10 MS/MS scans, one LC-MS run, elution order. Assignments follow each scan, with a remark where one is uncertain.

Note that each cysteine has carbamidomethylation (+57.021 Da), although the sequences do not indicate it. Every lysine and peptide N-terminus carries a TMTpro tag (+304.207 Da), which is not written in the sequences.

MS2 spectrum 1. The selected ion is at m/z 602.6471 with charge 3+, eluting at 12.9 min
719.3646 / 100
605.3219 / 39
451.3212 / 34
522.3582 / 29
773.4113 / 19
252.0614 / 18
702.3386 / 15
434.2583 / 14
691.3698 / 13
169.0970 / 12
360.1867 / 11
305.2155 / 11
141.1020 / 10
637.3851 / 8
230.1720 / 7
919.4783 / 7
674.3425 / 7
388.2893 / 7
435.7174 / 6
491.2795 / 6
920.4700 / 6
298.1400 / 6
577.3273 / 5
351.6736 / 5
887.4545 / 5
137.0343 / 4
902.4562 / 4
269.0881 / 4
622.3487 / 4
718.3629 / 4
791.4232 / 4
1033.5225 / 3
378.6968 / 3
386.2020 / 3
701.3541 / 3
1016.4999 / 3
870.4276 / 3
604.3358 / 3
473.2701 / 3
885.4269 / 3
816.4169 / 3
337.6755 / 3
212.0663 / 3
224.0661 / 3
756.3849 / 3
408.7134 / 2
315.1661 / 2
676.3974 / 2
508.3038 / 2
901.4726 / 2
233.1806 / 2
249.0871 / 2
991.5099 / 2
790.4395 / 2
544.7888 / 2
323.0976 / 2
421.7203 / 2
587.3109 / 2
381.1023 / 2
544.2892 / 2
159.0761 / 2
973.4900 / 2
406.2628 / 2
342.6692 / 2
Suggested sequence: EGNNPAENGD(-18.01)AK - tentative; EGNNPAE(-18.01)NGDAK - speculative
The doubt is over which residue is modified.
Neutral mass: 1804.919 Da
Ions assigned, taking the likeliest candidate:
141.1020,PA-CO internal
169.0970,PA internal
269.0881,NGD(-18.01) internal
298.1400,PAE internal
305.2155,cleaved tag
406.2628,a1
434.2583,b1
451.3212,y1
473.2701,b2-H2O
491.2795,b2
522.3582,y2
544.2892,y8^2
544.7888,y8^2 iso1
577.3273,a3
587.3109,b3-H2O
605.3219,b3
676.3974,y4
691.3698,a4
701.3541,b4-H2O
702.3386,b4-NH3
719.3646,b4
773.4113,y5-NH3
790.4395,y5
816.4169,b5
870.4276,b6-NH3
887.4545,b6
901.4726,y6-H2O
902.4562,y6-NH3
919.4783,y6
973.4900,y7-NH3
1016.4999,b7

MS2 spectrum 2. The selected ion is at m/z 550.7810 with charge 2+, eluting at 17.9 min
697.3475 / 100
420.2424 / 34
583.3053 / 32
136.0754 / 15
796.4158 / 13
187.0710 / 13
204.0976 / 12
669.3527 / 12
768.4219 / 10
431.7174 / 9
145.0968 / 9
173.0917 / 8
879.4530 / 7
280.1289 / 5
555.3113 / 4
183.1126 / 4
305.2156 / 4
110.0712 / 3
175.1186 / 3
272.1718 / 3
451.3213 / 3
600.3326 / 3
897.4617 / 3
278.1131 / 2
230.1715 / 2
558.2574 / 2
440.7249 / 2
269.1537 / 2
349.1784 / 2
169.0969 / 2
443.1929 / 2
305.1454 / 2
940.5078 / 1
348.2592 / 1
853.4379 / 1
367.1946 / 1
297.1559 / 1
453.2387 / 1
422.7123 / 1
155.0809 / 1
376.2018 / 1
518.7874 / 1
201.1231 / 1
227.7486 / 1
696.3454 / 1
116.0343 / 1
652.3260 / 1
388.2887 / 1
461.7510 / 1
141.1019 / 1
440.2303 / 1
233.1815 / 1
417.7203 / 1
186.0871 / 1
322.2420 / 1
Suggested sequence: DYNVTAN - good
Modifications: only the fixed ones | Molecular formula: C41[13C]7H74N10[15N]2O17 | Theoretical neutral mass: 1099.5470 Da | Neutral mass: 1099.547 Da
Ions assigned:
116.0343,y1-NH3
136.0754,imm(Y)
145.0968,TA-CO internal
155.0809,TA-H2O internal
173.0917,TA internal
183.1126,VT-H2O internal
186.0871,y2-H2O
187.0710,y2-NH3
201.1231,VT internal
204.0976,y2
278.1131,YN internal
305.1454,y3
305.2156,cleaved tag
420.2424,b1
555.3113,a2
583.3053,b2
669.3527,a3
697.3475,b3
768.4219,a4
796.4158,b4
879.4530,b5-H2O
897.4617,b5

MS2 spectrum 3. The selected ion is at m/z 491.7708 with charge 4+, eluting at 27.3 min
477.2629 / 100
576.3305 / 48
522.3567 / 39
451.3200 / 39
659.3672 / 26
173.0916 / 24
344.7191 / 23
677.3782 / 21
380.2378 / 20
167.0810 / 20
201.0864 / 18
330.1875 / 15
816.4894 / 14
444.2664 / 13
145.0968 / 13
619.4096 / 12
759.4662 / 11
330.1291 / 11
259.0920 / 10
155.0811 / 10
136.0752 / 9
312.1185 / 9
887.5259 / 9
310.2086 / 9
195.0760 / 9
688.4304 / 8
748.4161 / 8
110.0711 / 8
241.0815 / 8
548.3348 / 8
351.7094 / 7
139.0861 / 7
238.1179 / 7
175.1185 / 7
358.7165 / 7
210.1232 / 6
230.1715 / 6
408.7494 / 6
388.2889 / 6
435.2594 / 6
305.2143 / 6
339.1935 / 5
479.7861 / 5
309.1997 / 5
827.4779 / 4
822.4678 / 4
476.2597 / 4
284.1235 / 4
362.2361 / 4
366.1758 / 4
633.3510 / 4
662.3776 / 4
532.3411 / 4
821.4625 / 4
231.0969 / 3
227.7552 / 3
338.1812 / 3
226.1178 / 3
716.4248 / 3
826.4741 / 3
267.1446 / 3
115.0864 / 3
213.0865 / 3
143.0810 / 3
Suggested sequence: GDVTAEEAAGAS(-18.01)PAK - good
Modifications: dehydration on S12 | Molecular formula: C72[13C]14H140N18[15N]4O29 | Theoretical neutral mass: 1963.0508 Da | Neutral mass: 1963.054 Da
Ions assigned:
115.0864,AA-CO internal
139.0861,S(-18.01)P-CO internal
143.0810,AA internal
145.0968,TA-CO internal
155.0811,TA-H2O internal
167.0810,S(-18.01)P internal
173.0916,TA internal
201.0864,AE internal
231.0969,EE-CO internal
238.1179,AS(-18.01)P internal
241.0815,EE-H2O internal
259.0920,EE internal
305.2143,cleaved tag
310.2086,y3^2
312.1185,AEE-H2O internal
330.1291,AEE internal
344.7191,y4^2
362.2361,b1
380.2378,y5^2
408.7494,y6^2
435.2594,y7-H2O^2
444.2664,y7^2
451.3200,y1
477.2629,b2
479.7861,y8^2
522.3567,y2
548.3348,a3
576.3305,b3
619.4096,y3
659.3672,b4-H2O
677.3782,b4
688.4304,y4
748.4161,b5
759.4662,y5
816.4894,y6
887.5259,y7

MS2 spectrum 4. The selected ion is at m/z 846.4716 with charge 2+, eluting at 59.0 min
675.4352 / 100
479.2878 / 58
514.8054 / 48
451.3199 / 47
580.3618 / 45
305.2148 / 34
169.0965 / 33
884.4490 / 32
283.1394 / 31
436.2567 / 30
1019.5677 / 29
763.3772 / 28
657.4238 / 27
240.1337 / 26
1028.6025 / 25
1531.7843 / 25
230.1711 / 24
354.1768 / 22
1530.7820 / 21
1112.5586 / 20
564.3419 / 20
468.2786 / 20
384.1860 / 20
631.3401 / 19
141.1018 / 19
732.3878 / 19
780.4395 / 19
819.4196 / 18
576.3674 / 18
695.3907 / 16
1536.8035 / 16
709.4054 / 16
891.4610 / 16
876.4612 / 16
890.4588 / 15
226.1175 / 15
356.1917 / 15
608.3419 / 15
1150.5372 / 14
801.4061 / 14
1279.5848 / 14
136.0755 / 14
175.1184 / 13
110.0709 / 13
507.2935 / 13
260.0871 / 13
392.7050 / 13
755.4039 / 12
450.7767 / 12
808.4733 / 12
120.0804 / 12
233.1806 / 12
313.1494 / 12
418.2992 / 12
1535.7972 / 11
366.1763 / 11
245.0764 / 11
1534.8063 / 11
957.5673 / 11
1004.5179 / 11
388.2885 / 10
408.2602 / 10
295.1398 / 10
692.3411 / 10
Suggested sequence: MATFEIDEK - good
Modifications: only the fixed ones | Molecular formula: C63[13C]14H124N12[15N]4O23S | Theoretical neutral mass: 1690.9097 Da | Neutral mass: 1690.929 Da
Ions assigned:
120.0804,imm(F)
305.2148,cleaved tag
408.2602,a1
436.2567,b1
451.3199,y1
507.2935,b2
580.3618,y2
608.3419,b3
695.3907,y3
755.4039,b4
808.4733,y4
884.4490,b5
1112.5586,b7

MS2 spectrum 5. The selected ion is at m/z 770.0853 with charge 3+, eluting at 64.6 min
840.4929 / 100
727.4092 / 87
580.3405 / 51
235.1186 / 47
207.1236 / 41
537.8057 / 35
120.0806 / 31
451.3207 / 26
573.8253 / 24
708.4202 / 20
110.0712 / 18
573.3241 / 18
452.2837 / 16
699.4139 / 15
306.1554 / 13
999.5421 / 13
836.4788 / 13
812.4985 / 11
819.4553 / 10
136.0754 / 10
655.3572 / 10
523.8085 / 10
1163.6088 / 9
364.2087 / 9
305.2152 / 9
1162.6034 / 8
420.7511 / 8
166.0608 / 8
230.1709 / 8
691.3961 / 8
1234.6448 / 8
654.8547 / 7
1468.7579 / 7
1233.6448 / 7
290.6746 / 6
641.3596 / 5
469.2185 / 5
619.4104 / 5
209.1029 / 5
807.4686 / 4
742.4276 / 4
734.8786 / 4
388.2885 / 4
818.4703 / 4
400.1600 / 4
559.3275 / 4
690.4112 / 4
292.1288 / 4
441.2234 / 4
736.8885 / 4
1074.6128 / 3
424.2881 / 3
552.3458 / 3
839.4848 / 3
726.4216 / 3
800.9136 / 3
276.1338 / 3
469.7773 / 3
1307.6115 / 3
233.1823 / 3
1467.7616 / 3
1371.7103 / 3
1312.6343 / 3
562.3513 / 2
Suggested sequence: FQFLPHAYYQQEK picked at isotope +1 - firm
Modifications: only the fixed ones | Molecular formula: C98[13C]14H161N21[15N]4O27 | Theoretical neutral mass: 2306.2345 Da | Neutral mass: 2307.234 Da (M+1 peak)
Ions assigned:
110.0712,imm(H)
120.0806,imm(F)
136.0754,imm(Y)
207.1236,PH-CO internal
209.1029,HA internal
235.1186,PH internal
276.1338,QF internal
292.1288,YQ internal
305.2152,cleaved tag
306.1554,PHA internal
424.2881,a1
451.3207,y1
452.2837,b1
469.2185,PHAY internal
537.8057,b6^2
552.3458,a2
562.3513,y2-H2O
573.3241,b7^2
573.8253,b7^2 iso1
580.3405,b2
654.8547,b8^2
655.3572,b8^2 iso1
690.4112,y3-H2O
691.3961,y3-NH3
699.4139,a3
708.4202,y3
727.4092,b3
812.4985,a4
818.4703,y4-H2O
819.4553,y4-NH3
836.4788,y4
840.4929,b4
999.5421,y5
1074.6128,b6
1162.6034,y6
1163.6088,y6 iso1
1233.6448,y7
1234.6448,y7 iso1
1467.7616,y9
1468.7579,y9 iso1

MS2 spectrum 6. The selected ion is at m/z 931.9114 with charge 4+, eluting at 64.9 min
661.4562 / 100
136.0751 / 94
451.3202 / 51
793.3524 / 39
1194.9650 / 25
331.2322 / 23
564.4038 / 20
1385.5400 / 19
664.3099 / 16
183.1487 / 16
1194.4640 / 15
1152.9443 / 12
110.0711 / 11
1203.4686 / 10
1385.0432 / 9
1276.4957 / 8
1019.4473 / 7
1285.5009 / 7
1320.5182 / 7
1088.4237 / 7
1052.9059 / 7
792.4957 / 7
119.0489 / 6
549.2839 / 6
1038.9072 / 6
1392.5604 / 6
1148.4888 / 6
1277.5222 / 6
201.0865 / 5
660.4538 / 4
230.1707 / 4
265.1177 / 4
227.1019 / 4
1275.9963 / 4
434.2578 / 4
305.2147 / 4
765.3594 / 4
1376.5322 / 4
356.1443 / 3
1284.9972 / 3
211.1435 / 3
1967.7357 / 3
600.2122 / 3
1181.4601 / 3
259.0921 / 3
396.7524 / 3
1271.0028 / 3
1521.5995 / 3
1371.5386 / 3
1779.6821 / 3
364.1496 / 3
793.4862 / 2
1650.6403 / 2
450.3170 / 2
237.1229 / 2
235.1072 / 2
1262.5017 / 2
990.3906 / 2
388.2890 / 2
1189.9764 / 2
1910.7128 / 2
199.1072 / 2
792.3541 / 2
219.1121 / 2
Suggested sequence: EDDEPEEEDEEEMGHAETYAEYMPIK picked at isotope +1 - firm
Modifications: only the fixed ones | Molecular formula: C146[13C]14H237N31[15N]4O62S2 | Theoretical neutral mass: 3722.6261 Da | Neutral mass: 3723.616 Da (M+1 peak)
Ions assigned:
110.0711,imm(H)
136.0751,imm(Y)
183.1487,PI-CO internal
199.1072,EP-CO internal
201.0865,AE internal
211.1435,PI internal
227.1019,EP internal
235.1072,YA internal
237.1229,TY-CO internal
259.0921,EE internal
265.1177,TY internal
305.2147,cleaved tag
331.2322,y3^2
356.1443,EPE internal
364.1496,YAE internal
396.7524,y4^2
434.2578,b1
451.3202,y1
549.2839,b2
564.4038,y2
600.2122,PEEED internal
661.4562,y3
664.3099,b3
765.3594,a4
792.4957,y4
793.3524,b4
1019.4473,b6
1052.9059,b15^2
1088.4237,b16^2
1148.4888,b7
1152.9443,b17^2
1194.4640,b18-H2O^2
1194.9650,b18-H2O^2 iso1
1203.4686,b18^2
1275.9963,b19-H2O^2
1276.4957,b19-H2O^2 iso1
1277.5222,b8
1284.9972,b19^2
1285.5009,b19^2 iso1
1320.5182,b20^2
1385.0432,b21^2
1385.5400,b21^2 iso1
1392.5604,b9
1521.5995,b10
1650.6403,b11
1779.6821,b12
1910.7128,b13
1967.7357,b14

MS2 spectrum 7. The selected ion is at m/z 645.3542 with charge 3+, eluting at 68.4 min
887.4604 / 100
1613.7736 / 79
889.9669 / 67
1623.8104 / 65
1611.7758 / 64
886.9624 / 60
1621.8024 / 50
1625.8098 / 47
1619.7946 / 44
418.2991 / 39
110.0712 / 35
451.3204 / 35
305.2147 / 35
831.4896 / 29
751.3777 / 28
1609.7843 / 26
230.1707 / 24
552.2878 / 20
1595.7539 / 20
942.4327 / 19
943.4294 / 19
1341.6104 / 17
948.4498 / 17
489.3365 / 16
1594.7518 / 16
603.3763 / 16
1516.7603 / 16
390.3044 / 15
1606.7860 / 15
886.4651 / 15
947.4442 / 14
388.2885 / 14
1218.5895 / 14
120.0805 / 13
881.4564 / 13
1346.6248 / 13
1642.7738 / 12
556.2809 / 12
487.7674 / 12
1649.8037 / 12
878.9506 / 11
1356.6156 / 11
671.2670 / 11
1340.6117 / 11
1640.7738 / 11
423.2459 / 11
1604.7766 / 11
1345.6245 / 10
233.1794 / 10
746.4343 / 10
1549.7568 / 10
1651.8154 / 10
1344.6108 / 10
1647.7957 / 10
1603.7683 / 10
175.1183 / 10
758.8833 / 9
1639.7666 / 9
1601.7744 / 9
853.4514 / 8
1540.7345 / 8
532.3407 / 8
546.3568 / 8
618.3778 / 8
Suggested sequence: LANIDEEMLQK with a sodium ion in place of a proton (+21.982 Da) (unlocalised) - good
Neutral mass: 1933.041 Da
Ions assigned:
305.2147,cleaved tag
390.3044,a1
418.2991,b1
451.3204,y1
487.7674,y5^2
489.3365,b2
552.2878,y6^2
603.3763,b3
758.8833,y10^2
831.4896,b5
1218.5895,y7
1516.7603,y10

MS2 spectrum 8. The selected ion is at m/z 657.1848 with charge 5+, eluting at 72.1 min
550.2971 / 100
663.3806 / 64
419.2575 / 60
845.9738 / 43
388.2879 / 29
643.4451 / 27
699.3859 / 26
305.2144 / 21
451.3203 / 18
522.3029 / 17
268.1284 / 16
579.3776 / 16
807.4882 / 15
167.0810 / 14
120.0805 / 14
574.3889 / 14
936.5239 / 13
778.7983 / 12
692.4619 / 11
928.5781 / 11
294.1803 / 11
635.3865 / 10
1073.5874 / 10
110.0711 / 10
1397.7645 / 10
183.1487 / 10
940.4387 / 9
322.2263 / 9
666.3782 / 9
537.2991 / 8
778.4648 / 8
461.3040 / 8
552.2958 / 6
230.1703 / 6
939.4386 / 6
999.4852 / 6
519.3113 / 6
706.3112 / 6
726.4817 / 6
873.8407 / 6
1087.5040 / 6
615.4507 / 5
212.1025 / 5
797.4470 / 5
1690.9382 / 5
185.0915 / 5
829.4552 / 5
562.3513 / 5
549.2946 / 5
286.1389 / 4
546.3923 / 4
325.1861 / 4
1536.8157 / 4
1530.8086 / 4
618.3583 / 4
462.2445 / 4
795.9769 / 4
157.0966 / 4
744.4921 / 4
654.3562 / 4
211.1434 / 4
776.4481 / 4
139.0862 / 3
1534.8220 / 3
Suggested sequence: NMLPSTPLKPPVPNLHEDIQK picked at isotope +1 - firm
Modifications: only the fixed ones | Molecular formula: C130[13C]21H249N31[15N]6O40S | Theoretical neutral mass: 3279.8835 Da | Neutral mass: 3280.888 Da (M+1 peak)
Ions assigned:
110.0711,imm(H)
157.0966,PS-CO internal
167.0810,PS-H2O internal
183.1487,LP-CO internal
185.0915,PS internal
211.1434,LP internal
212.1025,PN internal
268.1284,PST-H2O internal
286.1389,PST internal
294.1803,PPV internal
305.2144,cleaved tag
325.1861,PNL internal
419.2575,b1
451.3203,y1
462.2445,PNLH internal
522.3029,a2
537.2991,y6^2
546.3923,LK internal
550.2971,b2
562.3513,y2-NH3
579.3776,y2
618.3583,PPVPNL internal
635.3865,a3
643.4451,PLK internal
663.3806,b3
692.4619,y3
699.3859,y9^2
706.3112,PNLHED internal
726.4817,KPPV internal
744.4921,TPLK internal
778.4648,y15^3
778.7983,y15^3 iso1
795.9769,b9^2
797.4470,y11^2
807.4882,y4
829.4552,b5-H2O
845.9738,y12^2
928.5781,PSTPLK internal
936.5239,y5
1073.5874,y6
1397.7645,y9
1690.9382,y12

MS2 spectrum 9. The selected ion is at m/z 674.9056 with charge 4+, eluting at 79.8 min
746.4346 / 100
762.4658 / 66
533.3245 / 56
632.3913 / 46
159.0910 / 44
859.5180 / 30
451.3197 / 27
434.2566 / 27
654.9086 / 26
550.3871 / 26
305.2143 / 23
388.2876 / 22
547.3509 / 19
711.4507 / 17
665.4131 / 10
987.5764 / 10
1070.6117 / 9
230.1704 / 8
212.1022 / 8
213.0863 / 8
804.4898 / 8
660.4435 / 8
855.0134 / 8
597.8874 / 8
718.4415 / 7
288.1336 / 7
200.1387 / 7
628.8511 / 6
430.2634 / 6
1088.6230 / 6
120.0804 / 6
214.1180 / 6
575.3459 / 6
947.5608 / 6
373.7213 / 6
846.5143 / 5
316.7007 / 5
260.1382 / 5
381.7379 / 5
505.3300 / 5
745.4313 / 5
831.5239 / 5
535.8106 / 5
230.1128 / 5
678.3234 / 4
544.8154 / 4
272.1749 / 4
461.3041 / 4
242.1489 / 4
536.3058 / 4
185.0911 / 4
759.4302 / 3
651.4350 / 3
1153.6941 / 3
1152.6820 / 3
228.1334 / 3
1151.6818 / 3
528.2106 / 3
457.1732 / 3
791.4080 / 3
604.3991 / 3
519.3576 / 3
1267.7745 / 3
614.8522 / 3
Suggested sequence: EVVNIQTWINKPDVK picked at isotope +1 - firm
Modifications: only the fixed ones | Molecular formula: C105[13C]21H206N24[15N]6O33 | Theoretical neutral mass: 2694.5890 Da | Neutral mass: 2695.593 Da (M+1 peak)
Ions assigned:
159.0910,imm(W)
185.0911,PD-CO internal
200.1387,NI-CO internal
212.1022,QT-H2O internal
213.0863,PD internal
214.1180,VN internal
228.1334,NI internal
230.1128,QT internal
242.1489,IQ internal
260.1382,TW-CO internal
288.1336,TW internal
305.2143,cleaved tag
381.7379,y4^2
434.2566,b1
451.3197,y1
505.3300,a2
519.3576,NK-CO internal
533.3245,b2
547.3509,NK internal
550.3871,y2
597.8874,y5^2
604.3991,a3
632.3913,b3
654.9086,y6^2
665.4131,y3
711.4507,y7^2
718.4415,a4
746.4346,b4
759.4302,NKPD internal
762.4658,y4
804.4898,y8^2
831.5239,a5
846.5143,WINK internal
855.0134,y9^2
859.5180,b5
987.5764,b6
1070.6117,b7-H2O
1088.6230,b7

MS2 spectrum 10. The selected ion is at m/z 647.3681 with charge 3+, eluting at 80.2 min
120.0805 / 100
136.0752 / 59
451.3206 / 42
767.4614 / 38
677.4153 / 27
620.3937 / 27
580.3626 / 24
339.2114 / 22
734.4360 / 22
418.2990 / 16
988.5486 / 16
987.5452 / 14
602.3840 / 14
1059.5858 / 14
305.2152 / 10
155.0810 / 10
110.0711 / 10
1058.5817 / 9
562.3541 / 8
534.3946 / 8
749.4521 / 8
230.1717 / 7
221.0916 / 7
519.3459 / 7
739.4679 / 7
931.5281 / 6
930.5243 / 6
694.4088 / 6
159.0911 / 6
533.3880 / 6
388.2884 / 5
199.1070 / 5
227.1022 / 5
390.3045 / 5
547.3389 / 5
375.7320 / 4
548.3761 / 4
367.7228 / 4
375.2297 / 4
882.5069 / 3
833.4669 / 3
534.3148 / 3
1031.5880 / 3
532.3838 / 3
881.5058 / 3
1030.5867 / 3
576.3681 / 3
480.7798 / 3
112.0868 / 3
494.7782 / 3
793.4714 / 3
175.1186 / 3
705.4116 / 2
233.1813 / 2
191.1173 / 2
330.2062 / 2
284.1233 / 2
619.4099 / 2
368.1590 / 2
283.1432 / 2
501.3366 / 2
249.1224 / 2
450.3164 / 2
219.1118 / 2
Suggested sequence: LTTFYGAFGPEK picked at isotope +1 - firm
Modifications: only the fixed ones | Molecular formula: C80[13C]14H141N15[15N]4O24 | Theoretical neutral mass: 1938.0748 Da | Neutral mass: 1939.082 Da (M+1 peak)
Ions assigned:
120.0805,imm(F)
136.0752,imm(Y)
155.0810,GP internal
191.1173,AF-CO internal
199.1070,PE-CO internal
219.1118,AF internal
221.0916,YG internal
227.1022,PE internal
249.1224,TF internal
284.1233,GPE internal
305.2152,cleaved tag
330.2062,y3-H2O^2
339.2114,y3^2
367.7228,y4^2
368.1590,FYG internal
390.3045,a1
418.2990,b1
451.3206,y1
501.3366,b2-H2O
519.3459,b2
562.3541,y2-H2O
580.3626,y2
602.3840,b3-H2O
620.3937,b3
677.4153,y3
734.4360,y4
739.4679,a4
749.4521,b4-H2O
767.4614,b4
881.5058,y5
882.5069,y5 iso1
930.5243,b5
931.5281,b5 iso1
987.5452,b6
988.5486,b6 iso1
1030.5867,a7
1031.5880,a7 iso1
1058.5817,b7
1059.5858,b7 iso1

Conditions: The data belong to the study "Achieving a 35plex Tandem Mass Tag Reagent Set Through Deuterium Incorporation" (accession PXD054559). Organism of origin: Homo sapiens. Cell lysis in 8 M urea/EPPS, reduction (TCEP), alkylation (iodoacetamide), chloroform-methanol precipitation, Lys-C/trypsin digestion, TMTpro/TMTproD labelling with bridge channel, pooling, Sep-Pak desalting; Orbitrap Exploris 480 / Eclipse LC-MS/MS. The sample: material: cells. The digesting enzyme was trypsin. The peptide ions were fragmented by HCD.